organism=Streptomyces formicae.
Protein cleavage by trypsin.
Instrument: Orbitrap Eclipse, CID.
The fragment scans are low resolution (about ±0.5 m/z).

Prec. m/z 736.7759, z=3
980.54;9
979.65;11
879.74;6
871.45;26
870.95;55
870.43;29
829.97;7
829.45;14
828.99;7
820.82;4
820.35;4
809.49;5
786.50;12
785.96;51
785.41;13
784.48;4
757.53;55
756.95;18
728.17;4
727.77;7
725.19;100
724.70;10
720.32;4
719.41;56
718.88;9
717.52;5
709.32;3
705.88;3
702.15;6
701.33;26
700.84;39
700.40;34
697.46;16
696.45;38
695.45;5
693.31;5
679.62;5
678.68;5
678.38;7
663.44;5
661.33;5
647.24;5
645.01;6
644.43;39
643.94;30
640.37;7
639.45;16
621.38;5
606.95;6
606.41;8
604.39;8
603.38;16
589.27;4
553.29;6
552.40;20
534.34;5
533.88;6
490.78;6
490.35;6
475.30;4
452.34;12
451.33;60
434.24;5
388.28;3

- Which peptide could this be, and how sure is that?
    (tmtpro)-LTYALLSYGLLGSTK(tmtpro) (confidence 99%)

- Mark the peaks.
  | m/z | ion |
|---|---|
| 451.33 | y1 |
| 452.34 | y1 13C |
| 533.88 | b7^2+ |
| 552.40 | y2 |
| 553.29 | y2 13C |
| 621.38 | y3-H2O |
| 639.45 | y3 |
| 640.37 | y3 13C |
| 643.94 | b9^2+ |
| 696.45 | y4 |
| 697.46 | y4 13C |
| 700.84 | b10^2+ |
| 756.95 | b11^2+ |
| 785.96 | b12^2+ |
| 809.49 | y5 |
| 829.45 | b13^2+ |
| 979.65 | y7 or b6 |

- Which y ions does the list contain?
  y1, y2, y3, y4 and y5.

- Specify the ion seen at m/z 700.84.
  Identity of m/z 700.84: b10^2+ - the first 10 residues (LTYALLSYGL), charge 2+.

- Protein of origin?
  Archaeal seryl-tRNA synthetase-related sequence (KY5_4562, A0A291QCR6), residues 347 to 361.

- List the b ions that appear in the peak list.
  b7, b9, b10, b11, b12 and b13.